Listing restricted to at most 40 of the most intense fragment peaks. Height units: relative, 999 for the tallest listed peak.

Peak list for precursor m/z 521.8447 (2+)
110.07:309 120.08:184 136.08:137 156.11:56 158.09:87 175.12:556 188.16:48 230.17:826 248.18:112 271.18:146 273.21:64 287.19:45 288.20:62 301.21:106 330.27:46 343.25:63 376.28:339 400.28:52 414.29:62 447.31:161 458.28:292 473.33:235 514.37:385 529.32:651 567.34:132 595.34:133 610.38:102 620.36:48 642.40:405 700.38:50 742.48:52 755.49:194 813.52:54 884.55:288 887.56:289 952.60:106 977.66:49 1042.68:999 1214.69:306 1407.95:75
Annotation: 158.09 -> y1-NH3, 175.12 -> y1, 230.17 -> tag ion, 271.18 -> y2-NH3, 273.21 -> a1, 288.20 -> y2, 301.21 -> b1, 414.29 -> b2, 514.37 -> y4, 529.32 -> b3, 642.40 -> b4, 742.48 -> y6, 755.49 -> b5, 1042.68 -> p
Match: (tmt)-AIDIILR
Est. probability: 0.80
Other candidates: (tmt)-ALDILIR (0.15)
Observed mass: 1041.675 Da

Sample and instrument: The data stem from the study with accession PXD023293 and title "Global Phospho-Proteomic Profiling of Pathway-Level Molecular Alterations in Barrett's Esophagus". Sample: Homo sapiens. Experimental condition: material: esophageal biopsy; multiplexed: Barrett's esophagus, paired adjacent normal and non-Barrett's control biopsies. The protease used was trypsin. Acquisition was done on Q Exactive HF-X. Fragments with a clear isotope pattern were recalculated as singly charged ions.